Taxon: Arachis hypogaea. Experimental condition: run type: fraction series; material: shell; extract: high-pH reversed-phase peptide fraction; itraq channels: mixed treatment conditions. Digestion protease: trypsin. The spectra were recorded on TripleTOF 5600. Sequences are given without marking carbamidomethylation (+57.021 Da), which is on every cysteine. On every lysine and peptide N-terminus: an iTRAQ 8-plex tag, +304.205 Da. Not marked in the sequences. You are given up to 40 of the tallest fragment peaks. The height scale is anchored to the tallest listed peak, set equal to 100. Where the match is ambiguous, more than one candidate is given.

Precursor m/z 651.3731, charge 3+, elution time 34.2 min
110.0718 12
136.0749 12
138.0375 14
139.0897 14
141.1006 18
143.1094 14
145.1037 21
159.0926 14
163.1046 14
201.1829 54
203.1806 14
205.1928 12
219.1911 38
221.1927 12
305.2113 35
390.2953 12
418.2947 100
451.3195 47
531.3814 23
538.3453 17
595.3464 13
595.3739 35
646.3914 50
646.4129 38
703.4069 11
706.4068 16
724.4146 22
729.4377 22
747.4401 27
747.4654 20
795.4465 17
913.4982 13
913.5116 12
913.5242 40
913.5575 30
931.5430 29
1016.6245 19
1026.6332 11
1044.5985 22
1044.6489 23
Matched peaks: 305.2113 tag ion; 390.2953 a1+; 418.2947 b1+; 451.3195 y1+; 531.3814 b2+; 538.3453 y2+; 595.3739 y3+; 646.4129 b3+; 706.4068 y4-H2O+; 724.4146 y4+; 729.4377 b4-H2O+; 747.4654 b4+; 795.4465 y5+; 913.5242 b6-H2O+; 931.5430 b6+; 1026.6332 b7-H2O+
Likeliest peptide: ILDTPSLLAEGSK
Match confidence: 0.99
Lower-ranked matches: none close
PTMs: only the fixed ones
Molecular formula: C73[13C]14H150N20[15N]2O27
Monoisotopic mass: 1951.1451 Da
Error: -24.4 ppm
Bonds covered: 10 of 12
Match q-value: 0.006